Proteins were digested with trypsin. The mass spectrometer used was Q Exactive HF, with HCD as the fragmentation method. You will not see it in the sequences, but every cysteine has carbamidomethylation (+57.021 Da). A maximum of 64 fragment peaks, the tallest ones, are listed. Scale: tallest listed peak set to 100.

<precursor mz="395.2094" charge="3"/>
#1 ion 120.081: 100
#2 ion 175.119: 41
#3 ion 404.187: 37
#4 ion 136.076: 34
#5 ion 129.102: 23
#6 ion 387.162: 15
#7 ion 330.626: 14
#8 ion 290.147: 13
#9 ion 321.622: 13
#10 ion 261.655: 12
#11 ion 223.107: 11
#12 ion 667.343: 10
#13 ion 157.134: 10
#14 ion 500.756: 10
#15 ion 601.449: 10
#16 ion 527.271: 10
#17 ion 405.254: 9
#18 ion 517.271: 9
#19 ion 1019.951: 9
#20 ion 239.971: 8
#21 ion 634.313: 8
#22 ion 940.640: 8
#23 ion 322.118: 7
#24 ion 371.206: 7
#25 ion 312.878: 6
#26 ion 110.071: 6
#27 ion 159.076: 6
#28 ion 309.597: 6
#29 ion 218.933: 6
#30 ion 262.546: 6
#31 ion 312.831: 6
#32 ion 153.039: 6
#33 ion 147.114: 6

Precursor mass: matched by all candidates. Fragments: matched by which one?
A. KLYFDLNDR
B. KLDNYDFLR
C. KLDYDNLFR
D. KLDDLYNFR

It's A: KLYFDLNDR. Matched b and y ions stand at 6 for A, 2 for B, 1 for C and 1 for D.

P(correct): 0.99
Explained peaks:
ion	m/z
Imm-F	120.081
Imm-Y	136.076
y1	175.119
y2	290.147
y3-NH3	387.162
y3	404.187
b3	405.254
y4	517.271
b5	667.343